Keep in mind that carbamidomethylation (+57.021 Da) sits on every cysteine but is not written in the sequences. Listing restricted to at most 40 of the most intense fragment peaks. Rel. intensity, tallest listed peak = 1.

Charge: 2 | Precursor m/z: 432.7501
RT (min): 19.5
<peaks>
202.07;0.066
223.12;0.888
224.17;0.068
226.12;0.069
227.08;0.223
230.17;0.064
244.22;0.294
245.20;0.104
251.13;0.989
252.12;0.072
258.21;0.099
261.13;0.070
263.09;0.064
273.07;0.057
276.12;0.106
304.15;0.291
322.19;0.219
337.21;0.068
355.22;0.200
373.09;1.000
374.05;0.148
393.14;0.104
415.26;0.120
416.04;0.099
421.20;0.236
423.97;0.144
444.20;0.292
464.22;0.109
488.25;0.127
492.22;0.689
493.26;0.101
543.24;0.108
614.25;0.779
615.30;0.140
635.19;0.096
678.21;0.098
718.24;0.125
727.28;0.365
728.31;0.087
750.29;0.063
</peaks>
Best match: HLAVAPEK
Est. probability: 99%
Modifications: none; Mass error: -1.0 ppm; Matched intensity: 78%; From protein: Intracellular iron chaperone frataxin (fra, Q797E6); Protein positions: 61-68; Observed mass: 863.486 Da
Peaks accounted for: 276.12: y_2 | 373.09: y_3 | 444.20: y_4 | 543.24: y_5 | 614.25: y_6 | 727.28: y_7 | 251.13: b_2 | 322.19: b_3 | 421.20: b_4 | 492.22: b_5 | 718.24: b_7 | 263.09: y_5-H2O^2+ | 304.15: b_3-H2O | 223.12: a_2 | 464.22: a_5 | 355.22: y_3-H2O or y_7-H2O^2+ | 423.97: parent-H2O^2+ | 374.05: y_3 M+1 | 493.26: b_5 M+1 | 615.30: y_6 M+1 | 728.31: y_7 M+1

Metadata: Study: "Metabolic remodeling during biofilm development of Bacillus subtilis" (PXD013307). Taxonomy: Bacillus subtilis subsp. subtilis NCIB 3610 = ATCC 6051 = DSM 10. The sample: strain: NCIB 3610; material: pellicle biofilm cells; time: 28 h. Peptides were produced with trypsin as the protease. Tandem mass spectra were obtained by HCD. Fragments were measured at unit resolution, so match them within 0.5 m/z.